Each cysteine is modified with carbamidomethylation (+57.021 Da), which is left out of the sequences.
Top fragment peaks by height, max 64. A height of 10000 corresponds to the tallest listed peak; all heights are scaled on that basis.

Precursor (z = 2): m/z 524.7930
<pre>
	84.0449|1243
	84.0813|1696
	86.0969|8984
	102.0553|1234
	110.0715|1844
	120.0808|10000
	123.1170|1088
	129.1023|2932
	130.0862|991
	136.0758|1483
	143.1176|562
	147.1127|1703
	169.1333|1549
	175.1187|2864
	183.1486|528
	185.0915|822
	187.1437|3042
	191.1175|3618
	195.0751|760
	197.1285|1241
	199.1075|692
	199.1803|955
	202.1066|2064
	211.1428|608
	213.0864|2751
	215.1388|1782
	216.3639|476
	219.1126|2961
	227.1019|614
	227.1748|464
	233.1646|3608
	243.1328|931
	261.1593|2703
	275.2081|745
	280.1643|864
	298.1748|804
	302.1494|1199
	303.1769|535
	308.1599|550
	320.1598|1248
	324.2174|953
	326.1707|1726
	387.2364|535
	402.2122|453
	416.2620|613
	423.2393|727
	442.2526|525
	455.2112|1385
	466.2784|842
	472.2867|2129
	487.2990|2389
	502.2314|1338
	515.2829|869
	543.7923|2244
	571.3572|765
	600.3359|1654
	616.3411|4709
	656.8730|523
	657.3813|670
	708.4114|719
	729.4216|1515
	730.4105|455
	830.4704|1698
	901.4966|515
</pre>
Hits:
- FATIEAIQR | 0.99
Formula: C47H77N13O14
Precursor mass error: +0.1 ppm
Matched intensity: 50%
Bond coverage: 7 of 8
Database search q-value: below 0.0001
Taxon: Mus musculus
Measured neutral mass: 1047.571 Da
Order not fixed by the main ion series: F1-A2
Fragment ions:
175.1187: y1
303.1769: y2
416.2620: y3
487.2990: y4
616.3411: y5
729.4216: y6
830.4704: y7
219.1126: b2
320.1598: b3
442.2526: y8-H2O++
302.1494: b3-H2O
191.1175: a2
187.1437: int TI-CO
197.1285: int TI-H2O
215.1388: int TI
243.1328: int IE
84.0449: imm(E-H2O)
86.0969: imm(L/I)
102.0553: imm(E)
120.0808: imm(F)

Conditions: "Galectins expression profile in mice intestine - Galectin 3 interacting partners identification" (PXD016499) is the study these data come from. This sample is of Mus musculus origin. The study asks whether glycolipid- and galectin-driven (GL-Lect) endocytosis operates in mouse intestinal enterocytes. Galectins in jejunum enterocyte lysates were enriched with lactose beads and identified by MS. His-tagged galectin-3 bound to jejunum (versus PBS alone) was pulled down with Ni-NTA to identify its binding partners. Sample conditions: strain: C57BL/6; material: jejunum enterocytes. The peptides result from digestion with trypsin. Spectra were acquired by HCD fragmentation.